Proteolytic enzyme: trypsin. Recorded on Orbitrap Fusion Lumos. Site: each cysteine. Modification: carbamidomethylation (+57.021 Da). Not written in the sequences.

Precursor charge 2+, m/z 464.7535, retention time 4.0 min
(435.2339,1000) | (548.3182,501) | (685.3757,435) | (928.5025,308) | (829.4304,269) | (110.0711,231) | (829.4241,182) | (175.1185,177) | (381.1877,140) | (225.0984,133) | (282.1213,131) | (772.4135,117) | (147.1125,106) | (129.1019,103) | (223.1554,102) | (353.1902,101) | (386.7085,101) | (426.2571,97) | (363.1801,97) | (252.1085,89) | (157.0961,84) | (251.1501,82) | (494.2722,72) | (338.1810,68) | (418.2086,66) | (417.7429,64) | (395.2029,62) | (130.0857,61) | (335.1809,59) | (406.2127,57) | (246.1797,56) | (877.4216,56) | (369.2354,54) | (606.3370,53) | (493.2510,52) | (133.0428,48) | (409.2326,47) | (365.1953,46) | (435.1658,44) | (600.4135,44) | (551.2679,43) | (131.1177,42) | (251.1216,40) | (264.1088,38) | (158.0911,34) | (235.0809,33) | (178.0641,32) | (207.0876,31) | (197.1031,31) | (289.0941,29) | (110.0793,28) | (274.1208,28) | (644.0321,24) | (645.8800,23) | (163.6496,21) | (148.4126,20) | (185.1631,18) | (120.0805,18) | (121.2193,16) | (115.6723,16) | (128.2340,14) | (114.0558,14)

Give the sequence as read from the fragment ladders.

Precursor m/z 464.7535, charge 2+, neutral mass 927.492 Da.

y series | from C-terminus | start H2O + H+ (19.018):
y1 175.1185: +156.1007 = R
y2 338.1810: +163.0625 = Y
y3 435.2339: +97.0529 = P
y4 548.3182: +113.0843 = L/I
y5 685.3757: +137.0575 = H
y6 772.4135: +87.0378 = S
y7 829.4304: +57.0169 = G
From the end of the y ladder to the whole peptide (MH+): 99.07 = V

With a proton (1.007) as the starting point, the b ladder from the N-terminus reads:
b(n) 157.0961: +156.0888 = a mass that would fit R, or G + V
b(n) 381.1877: +224.0916 = a mass that would fit H + S
b(n) 494.2722: +113.0845 = L/I
From the last b ion up to MH+ less water: 416.22 = unidentified residues

We match the spectrum to VGSHIPYR, calculated mass 927.493 Da. The mass differences alone cannot distinguish L from I.

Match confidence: very high
Labelled peaks:
- 110.0711: Imm-H
- 129.1019: a2+
- 157.0961: b2+
- 158.0911: y1-NH3+
- 175.1185: y1+
- 197.1031: int. SH-CO
- 207.0876: int. SH-H2O
- 223.1554: int. HI-CO
- 225.0984: int. SH
- 251.1501: int. HI
- 264.1088: int. GSH-H2O
- 282.1213: int. GSH
- 338.1810: y2+
- 353.1902: a4+
- 363.1801: b4-H2O+
- 381.1877: b4+
- 386.7085: y6++
- 395.2029: int. GSHI
- 406.2127: y7-H2O++
- 418.2086: y3-NH3+
- 435.2339: y3+
- 494.2722: b5+
- 548.3182: y4+
- 685.3757: y5+
- 772.4135: y6+
- 829.4304: y7+
- 928.5025: parent+